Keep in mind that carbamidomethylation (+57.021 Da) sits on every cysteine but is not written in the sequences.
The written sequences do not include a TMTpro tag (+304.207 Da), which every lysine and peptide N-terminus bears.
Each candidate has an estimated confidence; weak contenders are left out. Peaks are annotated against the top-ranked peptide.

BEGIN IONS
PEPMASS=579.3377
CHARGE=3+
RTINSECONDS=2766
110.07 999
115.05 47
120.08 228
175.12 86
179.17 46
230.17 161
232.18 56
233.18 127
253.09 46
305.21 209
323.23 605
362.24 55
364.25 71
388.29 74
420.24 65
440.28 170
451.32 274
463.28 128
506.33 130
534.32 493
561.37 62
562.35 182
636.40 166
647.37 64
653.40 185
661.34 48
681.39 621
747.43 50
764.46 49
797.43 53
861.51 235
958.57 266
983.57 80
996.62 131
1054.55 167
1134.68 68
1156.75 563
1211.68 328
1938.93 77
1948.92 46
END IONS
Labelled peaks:
ion	m/z
y1	451.32
y3	636.40
y4	764.46
y5	861.51
y6	958.57
b2	463.28
b3	534.32
b4	681.39
y2-H2O	561.37
y2-NH3	562.35
y4-NH3	747.43
a3	506.33
a4	653.40
immonium F	120.08
tag ion	305.21
Candidate sequences:
1. TGAFPPPQGQK, confident
Mods: only the fixed ones
Theoretical neutral mass: 1734.9914 Da
Explained intensity: 44%
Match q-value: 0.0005

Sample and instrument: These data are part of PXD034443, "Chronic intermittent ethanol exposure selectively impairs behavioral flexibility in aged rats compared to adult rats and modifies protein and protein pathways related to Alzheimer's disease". Species sampled: Rattus norvegicus. Sample details: material: hippocampus; time: aged (70 weeks old at start); tmt mix: ethanol gavage and water gavage rats; fraction: 9. The sample was digested using trypsin. The spectra were recorded on Q Exactive HF.